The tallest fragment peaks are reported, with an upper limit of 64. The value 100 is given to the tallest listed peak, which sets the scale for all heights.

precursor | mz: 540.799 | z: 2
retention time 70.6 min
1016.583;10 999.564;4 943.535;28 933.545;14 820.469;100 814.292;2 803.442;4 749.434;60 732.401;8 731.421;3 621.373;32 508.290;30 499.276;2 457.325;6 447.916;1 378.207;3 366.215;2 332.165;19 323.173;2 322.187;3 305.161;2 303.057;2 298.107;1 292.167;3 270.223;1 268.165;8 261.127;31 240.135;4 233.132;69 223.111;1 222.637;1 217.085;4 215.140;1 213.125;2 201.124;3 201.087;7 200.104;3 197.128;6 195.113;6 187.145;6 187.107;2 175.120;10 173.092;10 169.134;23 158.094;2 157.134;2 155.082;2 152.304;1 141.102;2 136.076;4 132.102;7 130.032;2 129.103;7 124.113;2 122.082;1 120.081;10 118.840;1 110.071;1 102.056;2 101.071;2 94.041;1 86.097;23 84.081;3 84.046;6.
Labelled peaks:
- y7, 820.469
- a2, 233.132
- y6, 749.434
- y5, 621.373
- b2, 261.127
- y4, 508.290
- imm. L/I, 86.097
- b3, 332.165
- y8, 933.545
- y1, 175.120
- imm. F, 120.081
- y6-NH3, 732.401
- b3-CH4SO, 268.165
- b2-CH4SO, 197.128
- imm. Q-NH3, 84.046
- y7-NH3, 803.442
- internal-LS, 201.124
- internal-AQ, 200.104
- y2, 322.187
- y6-H2O, 731.421
- imm. Q, 101.071
- y6-H2O(2+), 366.215
- internal-SV, 187.107
- y1-NH3, 158.094
- y2-NH3, 305.161
Candidates, best first:
1. M[+15.9949]LAQLSVFR (99%)
Mods: oxidation on M1
Chemical formula: C48H81N13O13S
Calculated mass: 1079.5798 Da
Protein: Glia-derived nexin (SERPINE2, P07093)
Position in protein: 219-227
Order not shown by the fragments: S6-V7

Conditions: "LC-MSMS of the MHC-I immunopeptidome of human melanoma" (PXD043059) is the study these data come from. The sample analysed here came from Homo sapiens. Recorded for this sample: extract: MHC class I immunoprecipitated peptides. Keep in mind that nobody digested this sample with a protease before measuring it. Spectra from orbitrap.